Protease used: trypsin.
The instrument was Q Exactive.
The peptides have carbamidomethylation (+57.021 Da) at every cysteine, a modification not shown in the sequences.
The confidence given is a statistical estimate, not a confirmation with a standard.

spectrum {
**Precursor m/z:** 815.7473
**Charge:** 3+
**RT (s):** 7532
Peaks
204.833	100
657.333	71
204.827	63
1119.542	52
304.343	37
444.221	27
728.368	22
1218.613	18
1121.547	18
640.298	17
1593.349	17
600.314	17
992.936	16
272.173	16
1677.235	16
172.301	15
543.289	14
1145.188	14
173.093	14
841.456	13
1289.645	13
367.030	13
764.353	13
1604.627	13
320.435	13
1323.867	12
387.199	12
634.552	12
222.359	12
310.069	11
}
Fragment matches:
* 272.173 = y(2)
* 387.199 = y(3)
* 444.221 = y(4)
* 543.289 = y(5)
* 600.314 = y(6)
* 657.333 = y(7)
* 728.368 = y(8)
* 841.456 = y(9)
* 1119.542 = y(11)
* 1218.613 = y(12)
* 1289.645 = y(13)
* 640.298 = b(7)-18
* 173.093 = a(2)
Top hit: EAADSLALAVSQAVYDLAGGVGDRP, good, 90%
PTMs: none
Calculated monoisotopic mass: 2444.2183 Da
Bonds covered: 11 of 24
Neutral mass: 2444.220 Da
Residues the ladder does not order: E1-Q12, Y15-D16, R24-P25